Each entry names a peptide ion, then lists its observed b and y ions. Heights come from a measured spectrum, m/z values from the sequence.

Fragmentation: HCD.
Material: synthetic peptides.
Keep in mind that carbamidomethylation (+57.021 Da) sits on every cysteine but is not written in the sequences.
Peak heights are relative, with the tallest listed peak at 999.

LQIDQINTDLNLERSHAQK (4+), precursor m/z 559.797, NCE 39
	(147.113 649) = y1+
	(242.150 999) = b2+
	(275.171 140) = y2+
	(346.208 180) = y3+
	(355.234 180) = b3+
	(470.261 220) = b4+
	(483.267 60) = y4+
	(484.767 70) = y8++
	(541.789 190) = y9++
	(598.320 470) = b5+
	(655.844 160) = y11++
	(697.359 40) = b18+++
	(706.368 260) = y12++
	(711.404 80) = b6+
	(726.401 120) = y6+
	(763.390 190) = y13++
	(855.443 140) = y7+
	(968.527 90) = y8+
	(1082.570 110) = y9+
	(1310.681 50) = y11+

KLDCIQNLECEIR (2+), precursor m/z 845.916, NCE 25
	(175.119 250) = y1+
	(288.203 500) = y2+
	(357.213 500) = b3+
	(577.276 500) = y4+
	(630.328 250) = b5+
	(706.319 500) = y5+
	(819.403 250) = y6+
	(933.446 749) = y7+
	(1061.504 999) = y8+
	(1174.589 250) = y9+
	(1334.619 749) = y10+
	(1403.629 250) = b11+
	(1449.646 749) = y11+
	(1562.730 250) = y12+

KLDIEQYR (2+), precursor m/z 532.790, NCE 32
	(175.119 70) = y1+
	(242.186 80) = b2+
	(338.182 30) = y2+
	(357.213 80) = b3+
	(466.241 120) = y3+
	(470.297 20) = b4+
	(595.283 220) = y4+
	(599.340 10) = b5+
	(708.367 370) = y5+
	(823.394 999) = y6+
	(936.479 649) = y7+

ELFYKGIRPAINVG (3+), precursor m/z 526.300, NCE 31
	(175.108 130) = y2+
	(243.134 120) = b2+
	(390.202 70) = b3+
	(588.332 80) = b10++
	(644.874 270) = b11++
	(701.896 999) = b12++
	(751.430 40) = b13++
	(1007.567 20) = b8+

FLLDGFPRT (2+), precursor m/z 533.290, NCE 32
	(261.160 400) = b2+
	(373.219 150) = y3+
	(489.271 10) = b4+
	(520.288 50) = y4+
	(577.309 669) = y5+
	(692.336 649) = y6+
	(805.420 999) = y7+
	(918.504 100) = y8+

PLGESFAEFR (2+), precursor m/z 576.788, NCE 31
	(175.119 100) = y1+
	(211.144 410) = b2+
	(268.166 100) = b3+
	(322.187 150) = y2+
	(397.208 70) = b4+
	(451.230 40) = y3+
	(484.240 20) = b5+
	(522.267 70) = y4+
	(669.336 100) = y5+
	(756.367 270) = y6+
	(885.410 80) = y7+
	(942.432 999) = y8+
	(1055.516 380) = y9+

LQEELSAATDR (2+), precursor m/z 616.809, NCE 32
	(175.119 200) = y1+
	(242.150 679) = b2+
	(290.146 30) = y2+
	(371.193 140) = b3+
	(391.194 80) = y3+
	(462.231 160) = y4+
	(500.235 80) = b4+
	(533.268 230) = y5+
	(560.267 20) = y10++
	(613.319 10) = b5+
	(620.300 629) = y6+
	(733.384 350) = y7+
	(862.427 310) = y8+
	(991.469 999) = y9+
	(1119.528 20) = y10+

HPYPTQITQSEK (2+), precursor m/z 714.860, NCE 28
	(147.113 125) = y1+
	(235.119 999) = b2+
	(276.155 62) = y2+
	(363.187 125) = y3+
	(398.182 166) = b3+
	(491.246 42) = y4+
	(516.272 312) = y9++
	(592.294 125) = y5+
	(597.804 146) = y10++
	(646.330 645) = y11++
	(705.378 83) = y6+
	(724.341 42) = b6+
	(833.436 42) = y7+
	(837.425 42) = b7+
	(934.484 62) = y8+
	(938.473 42) = b8+
	(1031.537 812) = y9+
	(1066.532 62) = b9+
	(1153.564 21) = b10+
	(1194.600 583) = y10+
	(1282.606 62) = b11+
	(1291.653 270) = y11+

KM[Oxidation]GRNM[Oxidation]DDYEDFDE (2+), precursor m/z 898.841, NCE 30
	(148.060 111) = y1+
	(263.087 366) = y2+
	(276.138 67) = b2+
	(410.156 178) = y3+
	(433.186 22) = b7++
	(489.260 33) = b4+
	(490.700 166) = b8++
	(525.183 44) = y4+
	(572.232 111) = b9++
	(603.303 22) = b5+
	(636.753 289) = b10++
	(654.225 78) = y5+
	(694.266 999) = b11++
	(750.339 33) = b6+
	(767.800 322) = b12++
	(817.289 111) = y6+
	(825.314 621) = b13++
	(865.365 122) = b7+
	(980.392 178) = b8+
	(1143.456 78) = b9+
	(1272.498 78) = b10+
	(1387.525 44) = b11+

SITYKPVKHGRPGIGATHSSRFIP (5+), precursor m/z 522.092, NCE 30
	(116.071 279) = y1+
	(201.123 235) = b2+
	(302.171 29) = b3+
	(422.227 73) = y7++
	(499.276 29) = y14+++
	(518.283 44) = y15+++
	(563.969 147) = y16+++
	(593.329 29) = b5+
	(606.668 88) = y17+++
	(619.356 103) = y5+
	(634.355 88) = b18+++
	(639.690 44) = y18+++
	(672.041 999) = y19+++
	(706.388 264) = y6+
	(714.740 206) = y20+++
	(776.921 59) = y15++
	(843.447 29) = y7+
	(845.450 118) = y16++
	(909.498 44) = y17++
	(951.029 29) = b18++

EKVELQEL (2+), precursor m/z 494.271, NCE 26
	(132.102 999) = y1+
	(261.145 301) = y2+
	(428.724 123) = b7++
	(486.256 246) = b4+
	(599.340 123) = b5+
	(727.398 547) = b6+
	(856.441 329) = b7+

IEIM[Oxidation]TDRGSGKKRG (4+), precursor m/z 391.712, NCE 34
	(232.140 39) = y2+
	(243.134 117) = b2+
	(273.180 26) = y5++
	(282.507 13) = y8+++
	(316.696 13) = y6++
	(320.849 26) = y9+++
	(354.532 26) = y10+++
	(360.235 117) = y3+
	(403.544 52) = y11+++
	(423.257 337) = y8++
	(441.238 91) = y12+++
	(480.770 260) = y9++
	(488.330 26) = y4+
	(531.294 999) = y10++
	(545.352 65) = y5+
	(604.812 649) = y11++
	(632.384 26) = y6+
	(661.354 26) = y12++
	(689.405 78) = y7+